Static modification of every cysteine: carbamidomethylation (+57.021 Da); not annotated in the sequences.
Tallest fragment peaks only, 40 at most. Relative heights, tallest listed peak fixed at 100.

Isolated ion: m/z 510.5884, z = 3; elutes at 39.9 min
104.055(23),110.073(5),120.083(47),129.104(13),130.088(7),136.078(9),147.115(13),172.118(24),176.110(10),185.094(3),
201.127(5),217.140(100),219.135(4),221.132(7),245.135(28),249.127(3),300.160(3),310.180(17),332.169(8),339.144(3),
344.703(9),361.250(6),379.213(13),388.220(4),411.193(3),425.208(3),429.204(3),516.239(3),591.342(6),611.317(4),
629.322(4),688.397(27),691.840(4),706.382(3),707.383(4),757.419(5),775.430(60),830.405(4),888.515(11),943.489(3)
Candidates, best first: {"FTSNHIEYIDYK": 0.98}
PTMs: none; Calculated mass: 1528.7198 Da; Mass error: +15.4 ppm; From protein: Small ribosomal subunit protein bS18 (rpsR, A0A1D2JZ32); Protein's organism: Brochothrix thermosphacta; Neutral mass: 1528.743 Da; Specificity: one end was not made by the enzyme; Stretches of unproven order: S3-H5, E7-I9
Fragment matches: 147.115 (y1) | 310.180 (y2) | 425.208 (y3) | 830.405 (y6) | 943.489 (y7) | 691.840 (y11^2) | 249.127 (b2) | 129.104 (y1-18) | 130.088 (y1-17) | 221.132 (a2) | 339.144 (int(SNH)) | 110.073 (immonium H) | 120.083 (immonium F) | 136.078 (immonium Y)

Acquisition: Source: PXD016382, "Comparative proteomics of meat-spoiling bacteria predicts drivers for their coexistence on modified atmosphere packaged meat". Sample conditions: material: bacterial cells; medium: meat simulation medium; time: exponential growth phase. Protein cleavage by trypsin. The measurements used Q Exactive HF-X as the mass spectrometer and HCD for fragmentation.